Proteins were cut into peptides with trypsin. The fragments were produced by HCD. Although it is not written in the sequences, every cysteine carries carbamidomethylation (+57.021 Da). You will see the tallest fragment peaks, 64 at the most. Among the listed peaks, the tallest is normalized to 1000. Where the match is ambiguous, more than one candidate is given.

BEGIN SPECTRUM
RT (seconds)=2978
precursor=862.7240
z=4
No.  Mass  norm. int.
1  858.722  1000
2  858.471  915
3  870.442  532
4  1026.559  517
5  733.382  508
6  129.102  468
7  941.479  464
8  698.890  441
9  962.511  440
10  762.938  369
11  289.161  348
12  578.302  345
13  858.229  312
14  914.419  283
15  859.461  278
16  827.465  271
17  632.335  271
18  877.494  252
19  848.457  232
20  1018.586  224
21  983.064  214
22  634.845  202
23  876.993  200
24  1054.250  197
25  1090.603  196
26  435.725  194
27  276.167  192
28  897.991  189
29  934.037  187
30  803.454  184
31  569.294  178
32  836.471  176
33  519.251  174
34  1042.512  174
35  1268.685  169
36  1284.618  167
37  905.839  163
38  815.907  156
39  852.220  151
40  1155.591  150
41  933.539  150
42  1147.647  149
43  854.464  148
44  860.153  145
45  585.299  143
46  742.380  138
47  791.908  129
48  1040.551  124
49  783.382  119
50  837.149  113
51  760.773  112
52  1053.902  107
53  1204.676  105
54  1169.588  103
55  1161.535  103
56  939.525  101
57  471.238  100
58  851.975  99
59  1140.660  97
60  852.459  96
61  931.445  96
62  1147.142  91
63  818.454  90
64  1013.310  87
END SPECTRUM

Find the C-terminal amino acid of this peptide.
R (arginine).

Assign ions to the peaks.
289.161 -> y2, 435.725 -> y7 2+, 471.238 -> y8 2+, 519.251 -> y4, 569.294 -> b10-H2O 2+, 578.302 -> b10 2+, 585.299 -> y10 2+, 632.335 -> y5, 634.845 -> b11 2+, 698.890 -> b12 2+, 733.382 -> y6, 742.380 -> y13 2+, 762.938 -> b13 2+, 783.382 -> b7, 791.908 -> y14 2+, 803.454 -> b21 3+, 818.454 -> b14-H2O 2+, 827.465 -> b14 2+, 836.471 -> b22 3+, 848.457 -> y15 2+, 858.229 -> precursor-H2O 4+, 858.471 -> precursor-NH3 4+, 858.722 -> precursor-NH3 4+ iso1, 860.153 -> b23 3+, 870.442 -> y7, 876.993 -> b15 2+, 877.494 -> b15 2+ iso1, 897.991 -> y16 2+, 905.839 -> b24 3+, 914.419 -> b8, 933.539 -> b16 2+, 934.037 -> b16 2+ iso1, 939.525 -> b25 3+, 941.479 -> y8, 962.511 -> y17 2+, 983.064 -> b17 2+, 1018.586 -> b18 2+, 1026.559 -> y18 2+, 1040.551 -> y9, 1042.512 -> b9, 1053.902 -> b28 3+, 1090.603 -> y19 2+, 1147.142 -> y20 2+, 1147.647 -> y20 2+ iso1, 1155.591 -> b10, 1169.588 -> y10, 1204.676 -> b21 2+, 1268.685 -> b11, 1284.618 -> y11

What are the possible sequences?
1. ATGRYYAMKILKKEVIVAKDEVAHTLTENR | 0.99

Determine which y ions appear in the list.
y2, y4, y5, y6, y7, y8, y9, y10, y11, y13, y14, y15, y16, y17, y18, y19 and y20.

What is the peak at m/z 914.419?
mz=914.419; ion=b8; description=the first 8 residues (ATGRYYAM), charge 1+

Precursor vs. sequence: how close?
m/z calculated: 862.7250. Resulting error: -1.1 ppm.